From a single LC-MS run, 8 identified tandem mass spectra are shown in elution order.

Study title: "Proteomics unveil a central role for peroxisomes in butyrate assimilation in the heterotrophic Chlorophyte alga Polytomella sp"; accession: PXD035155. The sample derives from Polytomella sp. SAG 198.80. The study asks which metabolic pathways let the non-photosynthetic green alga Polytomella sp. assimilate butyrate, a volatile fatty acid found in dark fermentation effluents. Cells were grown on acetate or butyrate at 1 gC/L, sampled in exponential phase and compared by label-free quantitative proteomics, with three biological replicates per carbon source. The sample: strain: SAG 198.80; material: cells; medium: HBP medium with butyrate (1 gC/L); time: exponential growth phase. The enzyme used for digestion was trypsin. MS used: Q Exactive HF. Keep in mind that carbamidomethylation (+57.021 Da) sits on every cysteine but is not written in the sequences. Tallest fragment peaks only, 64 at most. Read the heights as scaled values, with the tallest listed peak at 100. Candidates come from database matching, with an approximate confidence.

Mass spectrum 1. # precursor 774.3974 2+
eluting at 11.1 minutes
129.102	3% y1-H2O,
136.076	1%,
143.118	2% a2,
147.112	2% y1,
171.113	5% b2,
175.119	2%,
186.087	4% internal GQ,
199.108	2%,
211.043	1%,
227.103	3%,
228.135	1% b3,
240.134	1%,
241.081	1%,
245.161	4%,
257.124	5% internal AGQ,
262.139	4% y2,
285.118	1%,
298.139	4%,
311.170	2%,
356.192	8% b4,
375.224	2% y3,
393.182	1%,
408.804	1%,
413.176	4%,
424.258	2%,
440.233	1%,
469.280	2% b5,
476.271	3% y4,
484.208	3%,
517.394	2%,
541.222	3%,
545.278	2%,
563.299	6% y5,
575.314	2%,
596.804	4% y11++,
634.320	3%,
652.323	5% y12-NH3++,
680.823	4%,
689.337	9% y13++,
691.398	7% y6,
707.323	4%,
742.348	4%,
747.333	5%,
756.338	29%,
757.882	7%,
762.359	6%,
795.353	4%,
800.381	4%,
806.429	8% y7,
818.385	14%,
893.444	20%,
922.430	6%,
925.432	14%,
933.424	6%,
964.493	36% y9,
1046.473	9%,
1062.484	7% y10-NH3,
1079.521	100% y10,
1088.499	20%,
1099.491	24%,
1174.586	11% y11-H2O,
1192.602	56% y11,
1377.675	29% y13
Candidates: {"VAGQIDASDKSTIDK": "99%"}
Share of listed intensity explained: 58%
Backbone bonds with an ion: 12 of 14
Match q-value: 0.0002

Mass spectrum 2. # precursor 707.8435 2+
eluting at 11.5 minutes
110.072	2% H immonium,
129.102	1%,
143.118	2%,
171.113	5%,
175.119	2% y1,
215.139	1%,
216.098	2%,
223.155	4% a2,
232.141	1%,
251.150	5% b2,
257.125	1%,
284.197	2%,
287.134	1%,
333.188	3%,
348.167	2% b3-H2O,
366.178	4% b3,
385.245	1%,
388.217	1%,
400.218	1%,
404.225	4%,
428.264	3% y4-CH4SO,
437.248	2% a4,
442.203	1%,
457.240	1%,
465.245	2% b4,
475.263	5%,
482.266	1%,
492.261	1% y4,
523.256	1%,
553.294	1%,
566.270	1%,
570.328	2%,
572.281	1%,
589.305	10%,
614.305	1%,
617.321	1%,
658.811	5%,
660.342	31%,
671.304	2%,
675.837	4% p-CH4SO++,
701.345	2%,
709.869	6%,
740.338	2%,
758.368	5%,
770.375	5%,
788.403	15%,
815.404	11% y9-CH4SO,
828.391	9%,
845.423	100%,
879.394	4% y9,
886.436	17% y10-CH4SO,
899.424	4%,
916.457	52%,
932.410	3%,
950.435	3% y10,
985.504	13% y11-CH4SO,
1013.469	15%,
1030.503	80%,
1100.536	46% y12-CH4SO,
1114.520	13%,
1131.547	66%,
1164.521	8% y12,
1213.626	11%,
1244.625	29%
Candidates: {"HLDVAGGTGDVAM(ox)R": "90%"}
Share of listed intensity explained: 21%
Backbone bonds with an ion: 6 of 13
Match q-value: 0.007
From protein: 2-methoxy-6-polyprenyl-1,4-benzoquinol methylase, mitochondrial (COQ5, A0A7S0VRP3)
Probably co-isolated: AVLTNAGQANAATGR, 2+, precursor 707.87. Ions: b2 171.113, y2 232.141, b3 284.197, y3 333.188, b4 385.245, y4 404.225, y5 475.263, b6 570.328, y6 589.305, y7 660.342, y8 788.403, y9 845.423, y10 916.457, y11 1030.503, y12 1131.547, y13 1244.625

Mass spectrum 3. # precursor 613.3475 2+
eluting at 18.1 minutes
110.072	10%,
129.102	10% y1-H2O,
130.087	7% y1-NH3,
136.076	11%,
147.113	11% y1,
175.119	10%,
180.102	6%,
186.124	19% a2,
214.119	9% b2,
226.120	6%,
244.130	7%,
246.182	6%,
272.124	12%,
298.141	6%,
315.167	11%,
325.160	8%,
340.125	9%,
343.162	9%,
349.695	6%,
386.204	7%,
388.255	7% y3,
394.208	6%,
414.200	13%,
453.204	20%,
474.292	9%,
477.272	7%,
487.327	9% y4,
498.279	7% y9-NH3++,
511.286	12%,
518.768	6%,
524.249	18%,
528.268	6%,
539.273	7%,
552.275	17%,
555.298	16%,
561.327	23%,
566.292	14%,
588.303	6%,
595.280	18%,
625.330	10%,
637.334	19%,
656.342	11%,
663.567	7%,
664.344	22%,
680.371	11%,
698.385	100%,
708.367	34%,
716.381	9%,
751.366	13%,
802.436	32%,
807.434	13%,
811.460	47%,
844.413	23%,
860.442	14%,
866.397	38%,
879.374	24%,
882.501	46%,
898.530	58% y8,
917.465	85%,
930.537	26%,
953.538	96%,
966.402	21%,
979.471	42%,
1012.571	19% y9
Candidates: {"NVNPNSLVIQK": "90%"}
Share of listed intensity explained: 13%
Backbone bonds with an ion: 5 of 10
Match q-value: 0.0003
From protein: Prolyl endopeptidase (PPAR00522_LOCUS1010, A0A7S0Y9S1)

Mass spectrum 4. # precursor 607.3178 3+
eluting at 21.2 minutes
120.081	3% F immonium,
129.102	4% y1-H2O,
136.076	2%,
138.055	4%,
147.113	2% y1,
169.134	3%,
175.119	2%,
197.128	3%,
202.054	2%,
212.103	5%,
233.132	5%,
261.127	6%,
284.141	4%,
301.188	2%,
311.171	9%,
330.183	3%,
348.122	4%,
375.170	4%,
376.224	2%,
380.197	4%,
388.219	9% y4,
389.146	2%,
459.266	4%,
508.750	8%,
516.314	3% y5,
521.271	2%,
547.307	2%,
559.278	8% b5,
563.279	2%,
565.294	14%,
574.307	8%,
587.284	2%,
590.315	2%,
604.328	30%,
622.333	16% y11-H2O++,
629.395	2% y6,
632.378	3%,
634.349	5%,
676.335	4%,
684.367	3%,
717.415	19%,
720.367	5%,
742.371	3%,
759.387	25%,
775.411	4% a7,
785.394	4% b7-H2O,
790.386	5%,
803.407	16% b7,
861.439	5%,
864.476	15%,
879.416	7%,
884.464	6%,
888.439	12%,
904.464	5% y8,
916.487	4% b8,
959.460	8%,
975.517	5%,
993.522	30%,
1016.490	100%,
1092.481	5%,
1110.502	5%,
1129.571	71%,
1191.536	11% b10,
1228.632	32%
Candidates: {"VSDRTPFLCDLKPSGK": "90%"}
Share of listed intensity explained: 15%
Backbone bonds with an ion: 7 of 15
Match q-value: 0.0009
From protein: dihydroxy-acid dehydratase (PPAR00522_LOCUS10829, A0A7S0YG48)
Probably co-isolated: AM(ox)EFIGSAIEK, 2+, precursor 606.30. Ions: b3 348.122, y5 547.307, y6 604.328, y7 717.415, y8 864.476, y9 993.522

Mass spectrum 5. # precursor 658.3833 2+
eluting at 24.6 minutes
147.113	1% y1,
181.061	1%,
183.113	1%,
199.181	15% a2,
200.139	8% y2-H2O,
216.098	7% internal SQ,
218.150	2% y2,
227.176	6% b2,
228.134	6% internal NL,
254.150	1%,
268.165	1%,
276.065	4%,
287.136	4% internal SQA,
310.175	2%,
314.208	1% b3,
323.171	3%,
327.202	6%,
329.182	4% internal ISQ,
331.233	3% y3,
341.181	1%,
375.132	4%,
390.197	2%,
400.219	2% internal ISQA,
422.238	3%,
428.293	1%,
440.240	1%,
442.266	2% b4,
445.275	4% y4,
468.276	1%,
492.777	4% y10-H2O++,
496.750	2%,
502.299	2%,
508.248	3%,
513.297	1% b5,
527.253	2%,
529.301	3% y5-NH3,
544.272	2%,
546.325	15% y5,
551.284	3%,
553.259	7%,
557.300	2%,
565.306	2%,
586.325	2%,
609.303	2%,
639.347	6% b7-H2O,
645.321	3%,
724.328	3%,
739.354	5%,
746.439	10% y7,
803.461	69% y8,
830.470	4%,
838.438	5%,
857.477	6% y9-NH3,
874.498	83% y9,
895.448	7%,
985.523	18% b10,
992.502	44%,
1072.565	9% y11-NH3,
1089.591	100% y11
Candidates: {"LISQAGSLTNLAK": "99%"}
Share of listed intensity explained: 75%
Backbone bonds with an ion: 10 of 12
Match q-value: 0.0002
From protein: Nucleolar protein 56 (PPAR00522_LOCUS3301, A0A7S0YB79)

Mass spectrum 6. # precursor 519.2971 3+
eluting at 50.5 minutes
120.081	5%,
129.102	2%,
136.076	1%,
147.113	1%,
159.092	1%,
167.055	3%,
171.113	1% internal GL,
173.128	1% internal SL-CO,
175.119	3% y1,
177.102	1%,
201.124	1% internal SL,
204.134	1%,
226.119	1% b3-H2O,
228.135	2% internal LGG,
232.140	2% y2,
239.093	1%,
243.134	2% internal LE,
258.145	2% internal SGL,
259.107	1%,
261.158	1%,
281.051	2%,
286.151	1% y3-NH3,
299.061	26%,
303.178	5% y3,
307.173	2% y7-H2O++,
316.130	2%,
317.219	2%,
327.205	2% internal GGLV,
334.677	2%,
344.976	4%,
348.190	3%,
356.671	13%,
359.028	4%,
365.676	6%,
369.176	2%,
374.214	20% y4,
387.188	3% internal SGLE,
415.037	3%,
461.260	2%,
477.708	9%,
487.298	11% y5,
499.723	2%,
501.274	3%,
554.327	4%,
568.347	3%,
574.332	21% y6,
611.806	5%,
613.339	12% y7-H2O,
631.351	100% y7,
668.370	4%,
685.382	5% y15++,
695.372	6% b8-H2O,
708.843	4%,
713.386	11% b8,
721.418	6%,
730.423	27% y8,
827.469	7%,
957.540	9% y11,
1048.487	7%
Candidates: {"VSGLELGGLVGSLAAGR": "99%"}
Share of listed intensity explained: 63%
Backbone bonds with an ion: 11 of 16
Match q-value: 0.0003

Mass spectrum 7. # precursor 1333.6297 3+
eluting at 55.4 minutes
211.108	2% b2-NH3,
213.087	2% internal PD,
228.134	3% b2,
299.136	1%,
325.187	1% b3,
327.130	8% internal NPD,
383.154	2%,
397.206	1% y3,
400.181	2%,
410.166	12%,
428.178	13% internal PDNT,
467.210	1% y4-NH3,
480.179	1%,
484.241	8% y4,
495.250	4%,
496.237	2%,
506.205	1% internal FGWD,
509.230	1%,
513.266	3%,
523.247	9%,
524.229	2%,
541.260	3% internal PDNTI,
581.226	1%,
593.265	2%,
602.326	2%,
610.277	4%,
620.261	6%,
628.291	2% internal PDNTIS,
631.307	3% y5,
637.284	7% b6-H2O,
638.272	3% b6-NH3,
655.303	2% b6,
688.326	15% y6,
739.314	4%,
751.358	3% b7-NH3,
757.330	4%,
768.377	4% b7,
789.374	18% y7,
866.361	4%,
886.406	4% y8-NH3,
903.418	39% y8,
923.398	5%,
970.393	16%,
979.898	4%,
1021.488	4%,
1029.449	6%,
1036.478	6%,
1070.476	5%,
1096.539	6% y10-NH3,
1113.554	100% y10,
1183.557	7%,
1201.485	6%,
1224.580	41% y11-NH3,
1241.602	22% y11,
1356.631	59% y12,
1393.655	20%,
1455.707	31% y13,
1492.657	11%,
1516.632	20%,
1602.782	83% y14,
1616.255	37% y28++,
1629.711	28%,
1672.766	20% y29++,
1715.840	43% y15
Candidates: {"LNPDNTISETEFGWDVDHNVIFVDQPINTGFSYSK": "85%"}
Share of listed intensity explained: 74%
Backbone bonds with an ion: 16 of 34
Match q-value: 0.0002
From protein: Carboxypeptidase (PPAR00522_LOCUS15731, A0A6U0XED1)

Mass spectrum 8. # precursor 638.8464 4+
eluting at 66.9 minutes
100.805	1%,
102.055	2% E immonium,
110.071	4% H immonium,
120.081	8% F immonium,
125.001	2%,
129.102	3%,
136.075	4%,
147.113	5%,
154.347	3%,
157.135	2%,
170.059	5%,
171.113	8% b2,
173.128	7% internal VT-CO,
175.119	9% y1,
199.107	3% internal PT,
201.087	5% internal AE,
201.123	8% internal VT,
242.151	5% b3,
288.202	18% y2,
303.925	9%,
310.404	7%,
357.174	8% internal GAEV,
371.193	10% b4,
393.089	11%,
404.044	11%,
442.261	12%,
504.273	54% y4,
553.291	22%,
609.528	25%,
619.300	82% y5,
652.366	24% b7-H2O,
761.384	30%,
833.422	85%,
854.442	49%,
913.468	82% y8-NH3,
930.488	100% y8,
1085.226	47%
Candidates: {"LGAEVTVVEFLDHIVPTLDSEIR": "90%"}
Share of listed intensity explained: 57%
Backbone bonds with an ion: 8 of 22
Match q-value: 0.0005
From protein: Dihydrolipoyl dehydrogenase (PPAR00522_LOCUS5763, A0A6U0UY25)